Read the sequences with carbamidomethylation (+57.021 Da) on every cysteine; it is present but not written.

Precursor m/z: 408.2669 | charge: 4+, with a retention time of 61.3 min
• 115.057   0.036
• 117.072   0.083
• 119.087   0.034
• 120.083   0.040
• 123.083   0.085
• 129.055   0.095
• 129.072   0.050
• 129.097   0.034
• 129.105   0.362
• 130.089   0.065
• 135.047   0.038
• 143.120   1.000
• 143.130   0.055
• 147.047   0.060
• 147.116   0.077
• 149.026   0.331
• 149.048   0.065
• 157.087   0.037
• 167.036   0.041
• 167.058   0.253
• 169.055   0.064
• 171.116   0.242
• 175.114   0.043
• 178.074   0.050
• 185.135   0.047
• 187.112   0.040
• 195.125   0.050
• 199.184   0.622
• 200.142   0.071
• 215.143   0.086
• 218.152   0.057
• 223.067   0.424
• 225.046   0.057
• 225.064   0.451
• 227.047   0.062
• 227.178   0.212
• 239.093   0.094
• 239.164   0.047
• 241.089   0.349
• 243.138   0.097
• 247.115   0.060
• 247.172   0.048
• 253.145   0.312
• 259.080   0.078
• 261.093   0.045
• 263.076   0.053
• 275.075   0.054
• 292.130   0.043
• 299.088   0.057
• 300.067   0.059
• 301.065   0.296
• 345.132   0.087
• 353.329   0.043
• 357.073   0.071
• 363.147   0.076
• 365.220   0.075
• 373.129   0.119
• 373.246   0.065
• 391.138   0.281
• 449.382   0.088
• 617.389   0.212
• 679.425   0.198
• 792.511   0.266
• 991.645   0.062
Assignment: GLLLLEAKLKSVFAK, 0.99
Molecular formula: C78H136N18O19 | Theoretical neutral mass: 1629.0229 Da | Mass error: +9.5 ppm | Bonds covered: 8 of 14
Annotation: 147.116 y1; 218.152 y2; 365.220 y3; 679.425 y6; 792.511 y7; 991.645 y9; 617.389 y11^2; 171.116 b2; 129.105 y1-18; 130.089 y1-17; 200.142 y2-18; 143.120 a2; 120.083 imm F

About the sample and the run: This sample is of Homo sapiens origin. Enzyme: trypsin. The data were collected using HCD fragmentation.